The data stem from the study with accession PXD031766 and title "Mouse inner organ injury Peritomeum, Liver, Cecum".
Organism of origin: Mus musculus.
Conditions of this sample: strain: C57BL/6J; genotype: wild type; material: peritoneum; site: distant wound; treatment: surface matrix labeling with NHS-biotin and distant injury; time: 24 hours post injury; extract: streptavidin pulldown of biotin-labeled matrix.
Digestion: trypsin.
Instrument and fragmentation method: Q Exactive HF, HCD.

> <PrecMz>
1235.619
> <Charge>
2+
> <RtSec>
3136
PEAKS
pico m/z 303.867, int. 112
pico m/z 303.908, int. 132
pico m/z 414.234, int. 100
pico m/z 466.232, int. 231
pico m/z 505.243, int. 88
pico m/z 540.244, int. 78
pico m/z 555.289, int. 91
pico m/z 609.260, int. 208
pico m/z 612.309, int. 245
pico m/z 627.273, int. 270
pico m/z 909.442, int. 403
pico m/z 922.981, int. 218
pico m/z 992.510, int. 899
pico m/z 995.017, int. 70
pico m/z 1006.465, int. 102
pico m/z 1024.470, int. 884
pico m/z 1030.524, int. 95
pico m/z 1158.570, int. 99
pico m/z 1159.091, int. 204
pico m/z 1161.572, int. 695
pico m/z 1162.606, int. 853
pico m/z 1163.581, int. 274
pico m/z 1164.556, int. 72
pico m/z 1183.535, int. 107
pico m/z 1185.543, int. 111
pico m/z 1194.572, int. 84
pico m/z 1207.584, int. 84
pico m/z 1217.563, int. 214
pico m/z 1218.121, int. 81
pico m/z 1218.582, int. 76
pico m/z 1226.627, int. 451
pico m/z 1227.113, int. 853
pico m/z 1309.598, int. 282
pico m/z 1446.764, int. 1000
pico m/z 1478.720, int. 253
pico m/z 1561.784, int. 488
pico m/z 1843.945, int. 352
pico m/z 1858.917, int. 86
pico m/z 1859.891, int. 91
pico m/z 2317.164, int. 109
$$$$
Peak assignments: int. KDGL (414.234) | b7 (540.244) | y5 (555.289) | b8-H2O (609.260) | y6 (612.309) | b8 (627.273) | b11 (909.442) | y10 (992.510) | b12-H2O (1006.465) | b12 (1024.470) | y25++ (1158.570) | y12 (1162.606) | b14 (1194.572) | precursor-H2O++ (1226.627) | precursor-NH3++ (1227.113) | y15 (1446.764) | b17 (1478.720) | y16 (1561.784) | y19 (1843.945) | b21 (1858.917)
Assignment: GPP(+15.99)GSAGSPGKDGLNGLP(+15.99)GPIGP(+15.99)P(+15.99)GPR, probability 0.15; or GPP(+15.99)GSAGSPGKDGLNGLP(+15.99)GPIGPP(+15.99)GP(+15.99)R, probability 0.15
The doubt is over which residue is modified.
Measured neutral mass: 2469.223 Da